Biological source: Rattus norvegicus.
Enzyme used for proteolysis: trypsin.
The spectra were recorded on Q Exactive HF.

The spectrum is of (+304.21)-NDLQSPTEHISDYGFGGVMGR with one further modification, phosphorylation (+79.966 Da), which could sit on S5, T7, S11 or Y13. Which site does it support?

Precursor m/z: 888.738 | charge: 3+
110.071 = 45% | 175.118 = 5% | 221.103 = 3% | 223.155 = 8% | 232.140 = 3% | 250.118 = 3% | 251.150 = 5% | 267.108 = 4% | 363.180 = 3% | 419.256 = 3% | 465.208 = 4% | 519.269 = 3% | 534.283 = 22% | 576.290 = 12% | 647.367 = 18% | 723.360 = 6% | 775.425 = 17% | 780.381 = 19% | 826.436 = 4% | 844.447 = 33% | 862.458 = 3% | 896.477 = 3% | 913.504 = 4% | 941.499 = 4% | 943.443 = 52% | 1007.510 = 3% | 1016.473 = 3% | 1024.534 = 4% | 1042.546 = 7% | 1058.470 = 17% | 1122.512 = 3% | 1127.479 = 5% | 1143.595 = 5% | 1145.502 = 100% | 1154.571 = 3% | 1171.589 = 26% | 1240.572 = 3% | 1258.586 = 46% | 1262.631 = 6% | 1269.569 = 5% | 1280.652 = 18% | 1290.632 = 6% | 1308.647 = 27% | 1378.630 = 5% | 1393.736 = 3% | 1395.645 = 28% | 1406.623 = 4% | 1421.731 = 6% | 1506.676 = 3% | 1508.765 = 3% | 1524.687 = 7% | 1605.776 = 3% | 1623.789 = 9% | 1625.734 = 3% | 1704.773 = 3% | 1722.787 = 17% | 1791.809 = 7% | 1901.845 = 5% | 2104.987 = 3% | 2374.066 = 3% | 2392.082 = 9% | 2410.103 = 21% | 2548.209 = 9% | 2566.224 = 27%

Assigned site S5: (+304.21)-NDLQS(+79.97)PTEHISDYGFGGVMGR. There is a fit between y15+ at 1625.734 and y16+ at 1722.787 and S5, and none between y15+ at 1625.734 and y16+ at 1722.787 and T7. Supporting ion data: y11+ at 1145.502, y12+ at 1258.586 and y13+ at 1395.645. Fit: S5, not S11. The site that agrees with y9+ at 943.443, y11+ at 1145.502 and y12+ at 1258.586 is S5 and not Y13.

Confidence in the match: very high, 99%
Annotated peaks:
mz,ion
110.071,imm. H
175.118,y1+
223.155,int HI-CO
232.140,y2+
251.150,int HI
267.108,int EH
363.180,y3+
419.256,b1+
465.208,int PTEH
519.269,y5+
534.283,b2+
576.290,y6+
647.367,b3+
723.360,y7+
775.425,b4+
780.381,y8+
844.447,b5-H3PO4+
941.499,b6-H3PO4+
943.443,y9+
1042.546,b7-H3PO4+
1058.470,y10+
1122.512,b7-H2O+
1145.502,y11+
1171.589,b8-H3PO4+
1240.572,y12-H2O+
1258.586,y12+
1269.569,b8+
1308.647,b9-H3PO4+
1378.630,a9+
1395.645,y13+
1406.623,b9+
1421.731,b10-H3PO4+
1506.676,y14-H2O+
1508.765,b11-H3PO4+
1524.687,y14+
1623.789,b12-H3PO4+
1625.734,y15+
1722.787,y16+
1791.809,y17-H3PO4+
2104.987,b17-H3PO4+